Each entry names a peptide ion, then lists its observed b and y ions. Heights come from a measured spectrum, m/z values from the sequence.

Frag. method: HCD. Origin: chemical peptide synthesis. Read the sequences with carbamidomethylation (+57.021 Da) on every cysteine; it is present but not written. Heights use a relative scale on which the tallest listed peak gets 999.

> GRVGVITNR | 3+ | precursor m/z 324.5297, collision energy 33
  mz = 175.119; abundance = 396; label = y1
  mz = 214.130; abundance = 172; label = b2
  mz = 289.162; abundance = 219; label = y2
  mz = 313.198; abundance = 45; label = b3
  mz = 370.220; abundance = 480; label = b4
  mz = 390.210; abundance = 999; label = y3
  mz = 469.288; abundance = 552; label = b5
  mz = 503.294; abundance = 221; label = y4
  mz = 582.372; abundance = 21; label = b6

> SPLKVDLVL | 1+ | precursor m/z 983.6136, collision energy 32
  mz = 185.092; abundance = 232; label = b2
  mz = 298.176; abundance = 360; label = b3
  mz = 426.271; abundance = 555; label = b4
  mz = 525.340; abundance = 760; label = b5
  mz = 640.366; abundance = 567; label = b6
  mz = 686.445; abundance = 136; label = y6
  mz = 753.451; abundance = 928; label = b7
  mz = 799.529; abundance = 32; label = y7
  mz = 852.519; abundance = 999; label = b8

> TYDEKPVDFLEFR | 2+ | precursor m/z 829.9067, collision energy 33
  mz = 175.119; abundance = 110; label = y1
  mz = 265.118; abundance = 126; label = b2
  mz = 322.187; abundance = 69; label = y2
  mz = 380.145; abundance = 216; label = b3
  mz = 451.230; abundance = 28; label = y3
  mz = 509.188; abundance = 65; label = b4
  mz = 511.769; abundance = 29; label = y8++
  mz = 575.816; abundance = 49; label = y9++
  mz = 637.283; abundance = 24; label = b5
  mz = 697.851; abundance = 28; label = y11++
  mz = 711.382; abundance = 186; label = y5
  mz = 826.409; abundance = 78; label = y6
  mz = 925.478; abundance = 55; label = y7
  mz = 1022.531; abundance = 999; label = y8
  mz = 1150.625; abundance = 58; label = y9
  mz = 1279.668; abundance = 39; label = y10
  mz = 1394.695; abundance = 65; label = y11

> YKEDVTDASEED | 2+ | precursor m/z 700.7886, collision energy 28
  mz = 134.045; abundance = 873; label = y1
  mz = 263.087; abundance = 857; label = y2
  mz = 292.166; abundance = 377; label = b2
  mz = 392.130; abundance = 174; label = y3
  mz = 421.208; abundance = 216; label = b3
  mz = 426.193; abundance = 125; label = b7++
  mz = 461.711; abundance = 101; label = b8++
  mz = 479.162; abundance = 226; label = y4
  mz = 505.227; abundance = 103; label = b9++
  mz = 536.235; abundance = 327; label = b4
  mz = 550.199; abundance = 111; label = y5
  mz = 569.749; abundance = 105; label = b10++
  mz = 634.270; abundance = 89; label = b11++
  mz = 635.304; abundance = 770; label = b5
  mz = 736.351; abundance = 399; label = b6
  mz = 766.274; abundance = 169; label = y7
  mz = 851.378; abundance = 481; label = b7
  mz = 865.342; abundance = 28; label = y8
  mz = 922.415; abundance = 765; label = b8
  mz = 1009.447; abundance = 591; label = b9
  mz = 1138.490; abundance = 999; label = b10
  mz = 1237.507; abundance = 37; label = y11
  mz = 1267.532; abundance = 93; label = b11

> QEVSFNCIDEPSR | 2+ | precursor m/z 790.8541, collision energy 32
  mz = 175.119; abundance = 130; label = y1
  mz = 258.108; abundance = 587; label = b2
  mz = 262.151; abundance = 36; label = y2
  mz = 357.177; abundance = 261; label = b3
  mz = 359.204; abundance = 894; label = y3
  mz = 438.698; abundance = 13; label = y7++
  mz = 444.209; abundance = 42; label = b4
  mz = 488.246; abundance = 785; label = y4
  mz = 495.719; abundance = 24; label = y8++
  mz = 569.253; abundance = 20; label = y9++
  mz = 591.277; abundance = 10; label = b5
  mz = 603.273; abundance = 507; label = y5
  mz = 612.769; abundance = 8; label = y10++
  mz = 705.320; abundance = 13; label = b6
  mz = 716.357; abundance = 300; label = y6
  mz = 865.351; abundance = 8; label = b7
  mz = 876.388; abundance = 467; label = y7
  mz = 990.431; abundance = 725; label = y8
  mz = 1137.499; abundance = 425; label = y9
  mz = 1224.531; abundance = 999; label = y10
  mz = 1323.600; abundance = 524; label = y11
  mz = 1452.642; abundance = 56; label = y12

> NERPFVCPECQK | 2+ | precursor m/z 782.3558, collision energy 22
  mz = 147.113; abundance = 179; label = y1
  mz = 275.171; abundance = 226; label = y2
  mz = 400.194; abundance = 522; label = b3
  mz = 435.202; abundance = 422; label = y3
  mz = 660.813; abundance = 349; label = y10++
  mz = 661.297; abundance = 999; label = y5
  mz = 709.303; abundance = 350; label = b11++
  mz = 743.383; abundance = 710; label = b6
  mz = 821.328; abundance = 490; label = y6
  mz = 903.414; abundance = 775; label = b7
  mz = 1129.510; abundance = 441; label = b9
  mz = 1164.518; abundance = 637; label = y9
  mz = 1289.540; abundance = 249; label = b10
  mz = 1417.599; abundance = 327; label = b11

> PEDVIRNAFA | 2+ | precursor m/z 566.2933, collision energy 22
  mz = 227.103; abundance = 393; label = b2
  mz = 237.123; abundance = 375; label = y2
  mz = 342.130; abundance = 215; label = b3
  mz = 441.198; abundance = 228; label = b4
  mz = 448.235; abundance = 755; label = b8++
  mz = 453.246; abundance = 919; label = y8++
  mz = 521.769; abundance = 999; label = b9++
  mz = 554.282; abundance = 133; label = b5
  mz = 578.305; abundance = 232; label = y5
  mz = 691.389; abundance = 269; label = y6
  mz = 710.383; abundance = 60; label = b6
  mz = 790.457; abundance = 134; label = y7
  mz = 895.463; abundance = 388; label = b8
  mz = 905.484; abundance = 570; label = y8
  mz = 1034.526; abundance = 163; label = y9

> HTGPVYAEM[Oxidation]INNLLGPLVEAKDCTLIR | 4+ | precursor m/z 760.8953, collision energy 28
  mz = 175.119; abundance = 61; label = y1
  mz = 239.114; abundance = 78; label = b2
  mz = 288.203; abundance = 17; label = y2
  mz = 296.135; abundance = 11; label = b3
  mz = 328.164; abundance = 12; label = b6++
  mz = 363.682; abundance = 55; label = b7++
  mz = 401.287; abundance = 9; label = y3
  mz = 428.203; abundance = 96; label = b8++
  mz = 453.247; abundance = 9; label = y7++
  mz = 472.262; abundance = 33; label = y12+++
  mz = 488.766; abundance = 27; label = y8++
  mz = 491.269; abundance = 8; label = y13+++
  mz = 492.257; abundance = 223; label = b5
  mz = 501.721; abundance = 145; label = b9++
  mz = 502.335; abundance = 8; label = y4
  mz = 528.964; abundance = 6; label = y14+++
  mz = 553.287; abundance = 33; label = y9++
  mz = 558.263; abundance = 43; label = b10++
  mz = 566.659; abundance = 9; label = y15+++
  mz = 602.821; abundance = 44; label = y10++
  mz = 615.285; abundance = 28; label = b11++
  mz = 655.320; abundance = 250; label = b6
  mz = 659.363; abundance = 7; label = y11++
  mz = 662.365; abundance = 52; label = y5
  mz = 672.306; abundance = 158; label = b12++
  mz = 707.890; abundance = 251; label = y12++
  mz = 726.357; abundance = 201; label = b7
  mz = 728.848; abundance = 313; label = b13++
  mz = 736.401; abundance = 971; label = y13++
  mz = 755.396; abundance = 22; label = b21+++
  mz = 772.408; abundance = 18; label = y20+++
  mz = 777.392; abundance = 87; label = y6
  mz = 785.390; abundance = 11; label = b14++
  mz = 792.943; abundance = 999; label = y14++
  mz = 813.901; abundance = 7; label = b15++
  mz = 849.485; abundance = 221; label = y15++
  mz = 855.400; abundance = 197; label = b8
  mz = 862.427; abundance = 9; label = b16++
  mz = 880.765; abundance = 8; label = b24+++
  mz = 883.464; abundance = 6; label = y23+++
  mz = 905.487; abundance = 53; label = y7
  mz = 906.506; abundance = 236; label = y16++
  mz = 918.459; abundance = 5; label = b25+++
  mz = 918.969; abundance = 9; label = b17++
  mz = 963.527; abundance = 311; label = y17++
  mz = 968.503; abundance = 5; label = b18++
  mz = 968.505; abundance = 5; label = y26+++
  mz = 976.524; abundance = 65; label = y8
  mz = 1002.435; abundance = 229; label = b9
  mz = 1020.070; abundance = 96; label = y18++
  mz = 1093.587; abundance = 31; label = y19++
  mz = 1105.567; abundance = 98; label = y9
  mz = 1115.519; abundance = 75; label = b10
  mz = 1158.109; abundance = 13; label = y20++
  mz = 1204.635; abundance = 33; label = y10
  mz = 1229.562; abundance = 22; label = b11
  mz = 1317.719; abundance = 6; label = y11
  mz = 1343.605; abundance = 22; label = b12
  mz = 1414.772; abundance = 27; label = y12
  mz = 1456.689; abundance = 10; label = b13
  mz = 1471.794; abundance = 43; label = y13
  mz = 1584.878; abundance = 10; label = y14

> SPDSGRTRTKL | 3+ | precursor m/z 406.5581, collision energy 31
  mz = 132.102; abundance = 40; label = y1
  mz = 185.092; abundance = 65; label = b2
  mz = 459.778; abundance = 549; label = y8++
  mz = 517.291; abundance = 999; label = y9++
  mz = 543.786; abundance = 21; label = b10++
  mz = 565.817; abundance = 405; label = y10++

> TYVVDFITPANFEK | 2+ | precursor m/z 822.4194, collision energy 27
  mz = 147.113; abundance = 21; label = y1
  mz = 265.118; abundance = 999; label = b2
  mz = 276.155; abundance = 27; label = y2
  mz = 364.187; abundance = 665; label = b3
  mz = 423.224; abundance = 47; label = y3
  mz = 463.255; abundance = 86; label = b4
  mz = 537.267; abundance = 55; label = y4
  mz = 578.282; abundance = 103; label = b5
  mz = 640.830; abundance = 4; label = y11++
  mz = 690.364; abundance = 11; label = y12++
  mz = 705.357; abundance = 725; label = y6
  mz = 725.350; abundance = 84; label = b6
  mz = 806.404; abundance = 761; label = y7
  mz = 838.435; abundance = 45; label = b7
  mz = 919.488; abundance = 432; label = y8
  mz = 939.482; abundance = 28; label = b8
  mz = 1066.557; abundance = 332; label = y9
  mz = 1181.584; abundance = 649; label = y10
  mz = 1280.652; abundance = 528; label = y11
  mz = 1368.683; abundance = 5; label = b12
  mz = 1379.721; abundance = 161; label = y12

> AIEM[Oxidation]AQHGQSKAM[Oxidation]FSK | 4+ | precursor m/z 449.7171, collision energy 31
  mz = 147.113; abundance = 248; label = y1
  mz = 185.128; abundance = 363; label = b2
  mz = 234.145; abundance = 160; label = y2
  mz = 243.132; abundance = 128; label = y6+++
  mz = 381.213; abundance = 89; label = y3
  mz = 407.710; abundance = 92; label = y7++
  mz = 445.887; abundance = 151; label = y12+++
  mz = 494.899; abundance = 217; label = y13+++
  mz = 500.250; abundance = 270; label = y9++
  mz = 532.244; abundance = 999; label = b5
  mz = 537.913; abundance = 159; label = y14+++
  mz = 568.779; abundance = 575; label = y10++
  mz = 575.608; abundance = 34; label = y15+++
  mz = 599.286; abundance = 245; label = y5
  mz = 599.288; abundance = 245; label = b11++
  mz = 632.809; abundance = 58; label = y11++
  mz = 668.327; abundance = 448; label = y12++
  mz = 741.845; abundance = 81; label = y13++
  mz = 797.361; abundance = 27; label = b7
  mz = 806.366; abundance = 76; label = y14++
  mz = 814.413; abundance = 139; label = y7
  mz = 999.493; abundance = 92; label = y9

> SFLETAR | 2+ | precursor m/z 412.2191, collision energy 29
  mz = 175.119; abundance = 94; label = y1
  mz = 235.108; abundance = 233; label = b2
  mz = 246.156; abundance = 27; label = y2
  mz = 295.169; abundance = 15; label = y5++
  mz = 347.204; abundance = 233; label = y3
  mz = 368.703; abundance = 3; label = y6++
  mz = 476.246; abundance = 462; label = y4
  mz = 589.330; abundance = 999; label = y5
  mz = 736.399; abundance = 25; label = y6

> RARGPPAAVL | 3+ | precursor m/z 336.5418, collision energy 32
  mz = 132.102; abundance = 645; label = y1
  mz = 228.146; abundance = 20; label = b2
  mz = 231.170; abundance = 32; label = y2
  mz = 269.664; abundance = 90; label = b5++
  mz = 318.190; abundance = 199; label = b6++
  mz = 353.709; abundance = 999; label = b7++
  mz = 384.247; abundance = 33; label = b3
  mz = 389.228; abundance = 748; label = b8++
  mz = 438.762; abundance = 25; label = b9++
  mz = 441.268; abundance = 22; label = b4
  mz = 635.374; abundance = 40; label = b6
  mz = 706.411; abundance = 194; label = b7
  mz = 777.448; abundance = 175; label = b8

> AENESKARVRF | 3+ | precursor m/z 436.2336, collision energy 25
  mz = 166.086; abundance = 1; label = y1
  mz = 201.087; abundance = 147; label = b2
  mz = 289.182; abundance = 1; label = y4++
  mz = 315.130; abundance = 10; label = b3
  mz = 322.187; abundance = 1; label = y2
  mz = 324.701; abundance = 7; label = y5++
  mz = 388.748; abundance = 7; label = y6++
  mz = 432.264; abundance = 98; label = y7++
  mz = 443.723; abundance = 1; label = b8++
  mz = 444.173; abundance = 4; label = b4
  mz = 496.785; abundance = 106; label = y8++
  mz = 553.807; abundance = 999; label = y9++
  mz = 618.328; abundance = 216; label = y10++